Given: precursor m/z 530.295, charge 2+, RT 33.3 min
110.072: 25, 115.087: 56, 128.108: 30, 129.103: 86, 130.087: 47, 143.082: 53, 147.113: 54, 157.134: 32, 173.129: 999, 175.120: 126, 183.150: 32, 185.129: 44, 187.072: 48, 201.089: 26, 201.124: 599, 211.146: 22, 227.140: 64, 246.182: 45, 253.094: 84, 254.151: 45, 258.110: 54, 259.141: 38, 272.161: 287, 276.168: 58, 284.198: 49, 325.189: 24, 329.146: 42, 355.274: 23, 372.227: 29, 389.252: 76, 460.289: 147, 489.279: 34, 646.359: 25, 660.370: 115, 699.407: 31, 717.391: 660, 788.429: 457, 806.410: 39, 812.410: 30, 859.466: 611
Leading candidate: SLAAGEAALTR 0.99
PTMs: none
Chemical formula: C44H78N14O16
Calculated monoisotopic mass: 1058.5720 Da
Explained intensity: 87%
Bonds covered: 8 of 10
Protein: Cytoplasmic dynein 2 intermediate chain 2 (DYNC2I2, Q96EX3)
Order not fixed by the main ion series: S1-L2, E6-A7
Peak assignments:
110.072: 25 <?>, 115.087: 56 <int(AA-28)>, 128.108: 30 <?>, 129.103: 86 <?>, 130.087: 47 <?>, 143.082: 53 <int(AA)>, 147.113: 54 <?>, 157.134: 32 <int(LA-28)>, 173.129: 999 <a2>, 175.120: 126 <y1>, 183.150: 32 <?>, 185.129: 44 <int(LA)>, 187.072: 48 <int(GE)>, 201.089: 26 <int(EA)>, 201.124: 599 <b2>, 211.146: 22 <?>, 227.140: 64 <?>, 246.182: 45 <?>, 253.094: 84 <?>, 254.151: 45 <b3-18>, 258.110: 54 <int(AGE)>, 259.141: 38 <y2-17>, 272.161: 287 <b3>, 276.168: 58 <y2>, 284.198: 49 <?>, 325.189: 24 <b4-18>, 329.146: 42 <int(AAGE)>, 355.274: 23 <?>, 372.227: 29 <y3-17>, 389.252: 76 <y3>, 460.289: 147 <y4>, 489.279: 34 <?>, 646.359: 25 <?>, 660.370: 115 <y6>, 699.407: 31 <?>, 717.391: 660 <y7>, 788.429: 457 <y8>, 806.410: 39 <?>, 812.410: 30 <?>, 859.466: 611 <y9>

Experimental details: The biological material was derived from Homo sapiens. For these spectra the fragmentation method was HCD.